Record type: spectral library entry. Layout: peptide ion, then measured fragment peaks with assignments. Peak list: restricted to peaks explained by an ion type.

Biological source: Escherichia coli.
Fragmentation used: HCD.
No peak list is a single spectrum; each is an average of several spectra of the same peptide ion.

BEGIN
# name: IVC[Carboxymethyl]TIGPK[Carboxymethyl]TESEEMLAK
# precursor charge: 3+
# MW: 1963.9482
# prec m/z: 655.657
           Ion m/z relative abundance         annotation
--------------------------------------------------------
           147.113                 20                 y1
           185.165                100                 a2
           200.139                  7             y2-H2O
           201.124                  6             y2-NH3
           213.160                 29                 b2
           218.150                 26                 y2
           331.234                 10                 y3
           462.273                  6                 y4
           591.317                  5                 y5
           807.391                 10                 y7
           936.435                  7                 y8
          1037.484                 17                 y9
END
Estimated confidence: secure

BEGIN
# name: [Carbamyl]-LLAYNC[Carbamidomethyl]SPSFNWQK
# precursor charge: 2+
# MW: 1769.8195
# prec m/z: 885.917
           Ion m/z relative abundance         annotation
--------------------------------------------------------
           101.071                  3         immonium Q
           120.081                 12         immonium F
           129.102                 31                 a1
           130.086                  7             y1-NH3
           133.043                  2    immonium C(cam)
           136.076                 26         immonium Y
           147.113                  8                 y1
           157.097                 45                 b1
           157.133                  4         int. LA-CO
           159.092                  6         immonium W
           185.129                  6            int. LA
           207.113                  7         int. AY-CO
           235.106                  4            int. AY
           242.186                  5                 a2
           257.161                  5             y2-H2O
           258.145                  7             y2-NH3
           270.181                100                 b2
           275.081                  6 int. NC[Carbamidomethyl]
           275.171                  7                 y2
           315.144                  3            int. WQ
           341.218                 61                 b3
           348.193                  2           int. LAY
           349.150                  5           int. AYN
           438.145                  3 int. YNC[Carbamidomethyl]
           446.204                  6          int. PSFN
           461.251                 15                 y3
           462.238                  4          int. LAYN
           504.282                  7                 b4
           558.271                  3             y4-NH3
           575.294                 18                 y4
           632.283                  5         int. PSFNW
           722.366                  6                 y5
           760.343                  3             b6-H2O
           778.352                  4                 b6
           809.392                  5                 y6
           888.433                  2             y7-H2O
           889.421                  8             y7-NH3
           906.446                 46                 y7
           975.470                  2             y8-H2O
           976.458                  3             y8-NH3
           993.480                 25                 y8
          1136.478                  4             y9-NH3
          1153.511                 15                 y9
          1250.530                  6            y10-NH3
          1267.554                 18                y10
          1430.615                 10                y11
          1501.654                  4                y12
END
Estimated confidence: secure

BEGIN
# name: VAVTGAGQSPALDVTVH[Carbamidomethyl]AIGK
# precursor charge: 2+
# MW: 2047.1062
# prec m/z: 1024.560
           Ion m/z relative abundance         annotation
--------------------------------------------------------
           204.136                 20                 y2
           270.184                 18                 b3
           272.162                 18           int. AVT
           388.257                 27                 y4
           428.250                 13                 b5
           499.290                 15                 b6
           582.343                 63                 y5
           666.362                 16             b8-H2O
           684.367                 16                 b8
           771.406                 16                 b9
           782.455                 26                 y7
           881.522                 16                 y8
           996.552                 22                 y9
          1109.625                 13                y10
          1277.730                100                y12
          1364.751                 63                y13
          1549.818                 46                y15
          1677.855                 15                y17
END
Estimated confidence: secure

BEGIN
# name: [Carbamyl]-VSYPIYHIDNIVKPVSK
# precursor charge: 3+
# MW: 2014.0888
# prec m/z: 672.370
           Ion m/z relative abundance         annotation
--------------------------------------------------------
           110.072                  6         immonium H
           115.087                 55                 a1
           129.102                 21             y1-H2O
           130.086                  8             y1-NH3
           136.076                100         immonium Y
           143.082                 38                 b1
           147.113                 16                 y1
           159.113                  5         int. VS-CO
           169.134                  8         int. PV-CO
           183.149                 15         int. PI-CO
           187.108                  8            int. VS
           197.128                 21            int. PV
           201.123                  7         int. ID-CO
           211.144                 13            int. PI
           212.103                 16             b2-H2O
           229.118                  9            int. ID
           230.113                 25                 b2
           234.145                 19                 y2
           301.130                  8            int. YH
           348.154                  5           int. SYP
           374.207                  7           int. YPI
           375.167                  7             b3-H2O
           412.255                  6             y4-H2O
           430.266                 54                 y4
           511.266                 10          int. PIYH
           541.647                 10             y14^3+
           558.360                 14                 y5
           624.352                  6         int. PIYHI
           625.365                 13             y11^2+
           657.429                  9                 y6
           706.898                 18             y12^2+
           811.966                 48             y14^2+
           884.559                  6                 y8
           893.496                  5             y15^2+
           937.013                 10             y16^2+
           999.582                 13                 y9
          1112.667                 11                y10
          1249.724                  9                y11
END
Estimated confidence: secure

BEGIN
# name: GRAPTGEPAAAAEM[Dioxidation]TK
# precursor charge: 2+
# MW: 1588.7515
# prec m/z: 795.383
           Ion m/z relative abundance         annotation
--------------------------------------------------------
           129.102                 41             y1-H2O
           130.086                 25             y1-NH3
           147.113                 49                 y1
           186.135                100                 a2
           197.103                 25             b2-NH3
           201.087                 20            int. AE
           214.130                 29                 b2
           231.134                 17             y2-NH3
           248.160                 66                 y2
           257.172                 35                 a3
           285.167                 40                 b3
           311.172                 18          int. PAAA
           454.732                 47             b10^2+
           490.251                 67             b11^2+
           525.769                 28             b12^2+
           590.290                 25             b13^2+
           641.336                 25                 a7
           669.331                 91                 b7
           748.377                 40             b8-H2O
           786.376                 80      parent-H2O^2+
           837.420                 24                 b9
           908.453                 35                b10
           979.496                 39                b11
          1022.537                 18                a12
          1050.529                 36                b12
          1151.574                 32                a13
          1179.573                 75                b13
END
Estimated confidence: secure